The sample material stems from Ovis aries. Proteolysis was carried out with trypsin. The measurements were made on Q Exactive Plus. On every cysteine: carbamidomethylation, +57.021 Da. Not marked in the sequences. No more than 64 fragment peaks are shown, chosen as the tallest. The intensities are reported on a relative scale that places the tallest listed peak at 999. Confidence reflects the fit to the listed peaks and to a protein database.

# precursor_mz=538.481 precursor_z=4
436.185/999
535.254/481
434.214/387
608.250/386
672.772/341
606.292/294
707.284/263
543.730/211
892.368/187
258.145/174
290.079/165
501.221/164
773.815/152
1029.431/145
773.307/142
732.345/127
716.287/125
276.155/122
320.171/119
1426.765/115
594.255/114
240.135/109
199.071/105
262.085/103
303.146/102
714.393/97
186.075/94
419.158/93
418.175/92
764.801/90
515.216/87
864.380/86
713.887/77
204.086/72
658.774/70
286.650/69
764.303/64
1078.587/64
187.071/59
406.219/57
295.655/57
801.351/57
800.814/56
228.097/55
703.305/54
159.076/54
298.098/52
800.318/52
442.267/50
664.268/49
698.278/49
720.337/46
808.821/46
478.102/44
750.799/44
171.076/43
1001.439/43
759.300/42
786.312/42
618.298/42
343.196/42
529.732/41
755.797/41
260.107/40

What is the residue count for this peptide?
Its length is 18 residues.

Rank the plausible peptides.
YRNPSNCHGEESNAVCEK, confident, 99%

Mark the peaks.
436.185 y(3), 535.254 y(4), 434.214 b(3), 608.250 b(10)++, 672.772 b(11)++, 606.292 y(5), 707.284 b(12)-H2O++, 543.730 b(9)++, 892.368 b(7), 258.145 y(2)-H2O, 290.079 internal-CE, 773.815 b(13)++ isotope, 1029.431 b(8), 773.307 b(13)++, 732.345 b(6), 716.287 b(12)++, 276.155 y(2), 320.171 b(2), 262.085 internal-CE-CO, 303.146 b(2)-NH3, 419.158 y(3)-NH3, 418.175 y(3)-H2O, 764.801 b(13)-NH3++, 515.216 b(8)++, 864.380 a(7), 764.303 b(13)-H2O++, 187.071 internal-GE, 406.219 a(3), 800.814 b(14)-NH3++ isotope, 703.305 y(6)-NH3, 159.076 internal-GE-CO, 298.098 internal-CH, 800.318 b(14)-NH3++, 720.337 y(6), 808.821 b(14)++, 1001.439 a(8), 618.298 b(5), 260.107 internal-VC

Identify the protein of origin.
Alpha-2-macroglobulin (JEQ12_014972, A0A836D4P6), residues 272 to 289 (not unique: other genes encoding it, 1).

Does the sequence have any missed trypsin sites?
1 skipped, after R2.

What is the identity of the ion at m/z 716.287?
The ion observed at m/z 716.287 is b(12)++. It represents the first 12 residues (YRNPSNCHGEES), charge 2+.